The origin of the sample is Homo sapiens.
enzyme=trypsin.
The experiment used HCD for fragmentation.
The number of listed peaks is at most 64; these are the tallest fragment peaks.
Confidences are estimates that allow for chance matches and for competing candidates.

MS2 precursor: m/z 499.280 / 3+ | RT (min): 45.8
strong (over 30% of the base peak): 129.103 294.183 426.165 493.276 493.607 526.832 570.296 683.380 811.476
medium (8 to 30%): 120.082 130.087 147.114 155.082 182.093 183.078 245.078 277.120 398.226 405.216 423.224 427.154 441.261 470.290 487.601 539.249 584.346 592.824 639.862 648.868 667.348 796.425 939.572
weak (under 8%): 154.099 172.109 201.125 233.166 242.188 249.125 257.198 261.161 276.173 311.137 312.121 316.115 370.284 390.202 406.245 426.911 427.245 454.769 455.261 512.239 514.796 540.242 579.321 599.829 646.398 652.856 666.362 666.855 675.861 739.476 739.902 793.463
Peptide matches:
- QAEDIKKIFEFK, probability 99%
PTMs: none
Calculated mass: 1494.8082 Da
Share of listed intensity explained: 85%
Bond coverage: 10 of 11
Neutral mass: 1494.818 Da
Order not fixed by the main ion series: Q1-A2
Assigned peaks: 147.114: y1, 294.183: y2, 423.224: y3, 570.296: y4, 683.380: y5, 811.476: y6, 406.245: y6²⁺, 939.572: y7, 470.290: y7²⁺, 526.832: y8²⁺, 584.346: y9²⁺, 648.868: y10²⁺, 129.103: y1-H2O, 130.087: y1-NH3, 276.173: y2-H2O, 405.216: y3-H2O, 793.463: y6-H2O, 639.862: y10-H2O²⁺, 182.093: b2-H2O, 183.078: b2-NH3, 311.137: b3-H2O, 312.121: b3-NH3, 426.165: b4-H2O, 539.249: b5-H2O, 667.348: b6-H2O, 796.425: b7-NH3, 398.226: b7-H2O²⁺, 454.769: b8-H2O²⁺, 455.261: b8-NH3²⁺, 592.824: b10-H2O²⁺, 666.855: b11-NH3²⁺, 172.109: a2, 493.276: parent-H2O³⁺, 493.607: parent-NH3³⁺, 233.166: internal IF-CO, 242.188: internal IK, 245.078: internal ED, 249.125: internal FE-CO, 257.198: internal KK, 261.161: internal IF, 277.120: internal FE, 316.115: internal AED, 370.284: internal IKK, 390.202: internal IFE, 120.082: F immonium